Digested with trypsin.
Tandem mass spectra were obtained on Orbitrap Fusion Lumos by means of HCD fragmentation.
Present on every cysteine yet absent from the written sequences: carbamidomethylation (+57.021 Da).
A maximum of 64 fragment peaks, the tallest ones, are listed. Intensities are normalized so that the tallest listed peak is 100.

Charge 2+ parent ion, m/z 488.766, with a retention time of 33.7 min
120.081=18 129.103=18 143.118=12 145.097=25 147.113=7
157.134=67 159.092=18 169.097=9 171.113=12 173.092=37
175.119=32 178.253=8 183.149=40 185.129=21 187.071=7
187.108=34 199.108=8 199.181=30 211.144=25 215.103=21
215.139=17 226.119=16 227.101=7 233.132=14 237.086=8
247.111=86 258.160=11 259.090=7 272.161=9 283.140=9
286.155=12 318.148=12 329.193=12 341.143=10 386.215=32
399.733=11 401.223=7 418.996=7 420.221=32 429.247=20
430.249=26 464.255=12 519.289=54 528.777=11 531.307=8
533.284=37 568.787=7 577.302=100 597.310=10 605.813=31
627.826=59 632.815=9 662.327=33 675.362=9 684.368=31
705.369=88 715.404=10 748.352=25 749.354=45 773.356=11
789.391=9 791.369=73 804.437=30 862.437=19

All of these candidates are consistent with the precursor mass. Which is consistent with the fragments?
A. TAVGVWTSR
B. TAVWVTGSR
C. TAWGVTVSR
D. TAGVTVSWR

Answer: B

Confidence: confident, 99%
Annotated peaks: 145.097 -> a2, 159.092 -> imm. W, 173.092 -> b2, 175.119 -> y1, 272.161 -> b3, 420.221 -> y4, 519.289 -> y5, 705.369 -> y6, 804.437 -> y7